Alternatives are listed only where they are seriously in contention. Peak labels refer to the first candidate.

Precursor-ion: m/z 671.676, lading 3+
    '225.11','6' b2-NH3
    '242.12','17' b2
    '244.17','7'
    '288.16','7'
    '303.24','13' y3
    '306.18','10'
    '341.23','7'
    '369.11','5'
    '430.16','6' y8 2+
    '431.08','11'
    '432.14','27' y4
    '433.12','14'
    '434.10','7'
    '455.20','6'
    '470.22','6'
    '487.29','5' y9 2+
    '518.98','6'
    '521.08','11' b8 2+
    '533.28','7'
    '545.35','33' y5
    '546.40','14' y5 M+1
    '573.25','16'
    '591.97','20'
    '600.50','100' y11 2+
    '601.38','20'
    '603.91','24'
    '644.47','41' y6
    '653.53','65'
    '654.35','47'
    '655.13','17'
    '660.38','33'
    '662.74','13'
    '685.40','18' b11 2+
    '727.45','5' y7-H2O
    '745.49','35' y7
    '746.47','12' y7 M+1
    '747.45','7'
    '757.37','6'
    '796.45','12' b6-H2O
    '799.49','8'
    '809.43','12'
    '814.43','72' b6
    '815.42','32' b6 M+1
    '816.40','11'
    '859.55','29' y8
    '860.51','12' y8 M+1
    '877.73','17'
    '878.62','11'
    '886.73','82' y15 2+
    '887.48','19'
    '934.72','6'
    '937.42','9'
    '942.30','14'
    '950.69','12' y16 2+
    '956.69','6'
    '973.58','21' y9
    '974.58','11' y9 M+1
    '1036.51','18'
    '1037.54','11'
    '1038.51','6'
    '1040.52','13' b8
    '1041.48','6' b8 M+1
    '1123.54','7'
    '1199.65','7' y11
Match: IQKEEE(+57.02)PENNTVIEGVK [outside chance]; alternatively IQKEE(+57.02)EPENNTVIEGVK [outside chance]; alternatively IQKE(+57.02)EEPENNTVIEGVK [outside chance]; alternatively IQK(+57.02)EEEPENNTVIEGVK [outside chance]
Too few site-determining ions to place the modification firmly.

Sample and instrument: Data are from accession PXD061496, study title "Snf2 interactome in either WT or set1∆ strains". The analysed material came from Saccharomyces cerevisiae. The sample: material: Snf2-GFP affinity purification; extract: GFP nanobody pull-down, in-gel trypsin digest. Protease: trypsin. Spectra from Orbitrap Fusion. Fragment tolerance: 0.5 m/z.